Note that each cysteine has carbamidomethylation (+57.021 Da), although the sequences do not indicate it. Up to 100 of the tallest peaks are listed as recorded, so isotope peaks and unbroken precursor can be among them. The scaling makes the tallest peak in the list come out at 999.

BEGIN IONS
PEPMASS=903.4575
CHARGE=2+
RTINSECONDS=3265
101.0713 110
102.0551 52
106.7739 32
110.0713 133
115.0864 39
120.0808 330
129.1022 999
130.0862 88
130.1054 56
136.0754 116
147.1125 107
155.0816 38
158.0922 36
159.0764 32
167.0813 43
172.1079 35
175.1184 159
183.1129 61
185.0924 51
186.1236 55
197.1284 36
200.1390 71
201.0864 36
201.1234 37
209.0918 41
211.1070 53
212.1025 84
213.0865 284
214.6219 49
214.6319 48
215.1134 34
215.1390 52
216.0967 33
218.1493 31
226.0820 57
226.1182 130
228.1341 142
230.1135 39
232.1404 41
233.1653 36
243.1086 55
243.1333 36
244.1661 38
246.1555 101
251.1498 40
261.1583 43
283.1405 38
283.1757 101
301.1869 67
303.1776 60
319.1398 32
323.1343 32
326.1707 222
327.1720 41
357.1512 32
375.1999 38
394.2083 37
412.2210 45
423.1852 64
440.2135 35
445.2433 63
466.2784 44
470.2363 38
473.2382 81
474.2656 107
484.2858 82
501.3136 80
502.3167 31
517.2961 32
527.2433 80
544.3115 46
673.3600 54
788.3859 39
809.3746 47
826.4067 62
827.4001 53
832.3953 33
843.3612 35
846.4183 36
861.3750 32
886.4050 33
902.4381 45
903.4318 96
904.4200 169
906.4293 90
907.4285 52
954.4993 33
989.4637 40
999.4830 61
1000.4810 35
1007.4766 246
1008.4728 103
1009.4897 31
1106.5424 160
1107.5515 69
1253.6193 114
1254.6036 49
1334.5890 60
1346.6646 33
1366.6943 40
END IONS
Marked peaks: 147.1125 = y(1), 484.2858 = y(4), 906.4293 = y(8), 1007.4766 = y(9), 1106.5424 = y(10), 1253.6193 = y(11), 1366.6943 = y(12), 228.1341 = b(2), 440.2135 = b(4), 129.1022 = y(1)-H2O, 130.0862 = y(1)-NH3, 466.2784 = y(4)-H2O, 989.4637 = y(9)-H2O, 211.1070 = b(2)-NH3, 423.1852 = b(4)-NH3, 200.1390 = a(2), 412.2210 = a(4), 326.1707 = internal PDL, 473.2382 = internal PDLF, 110.0713 = Imm-H, 120.0808 = Imm-F, 136.0754 = Imm-Y, 130.1054 = y(1)-H2O M+1, 327.1720 = internal PDL M+1, 907.4285 = y(8) M+1, 1008.4728 = y(9) M+1, 1107.5515 = y(10) M+1
Sequence: LNPDLFVTGSYDHTVK
Conf.: high, 99%
Formula: C82H124N20O26
Precursor error: +0.5 ppm
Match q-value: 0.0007
Protein match: U3 small nucleolar RNA-associated protein 15 homolog (Utp15, Q8C7V3)
Organism: Mus musculus
Neutral mass: 1804.900 Da

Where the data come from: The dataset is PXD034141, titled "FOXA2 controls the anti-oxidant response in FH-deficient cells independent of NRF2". This one is from Mus musculus. Recorded for this sample: strain: Fh1-/- clone 1 cell line; material: cells; genotype: Fh1 knockout; time: 48 hours culture; extract: RIME immunoprecipitation, on-bead tryptic digest. The protease used was trypsin. Setup: Q Exactive HF, HCD.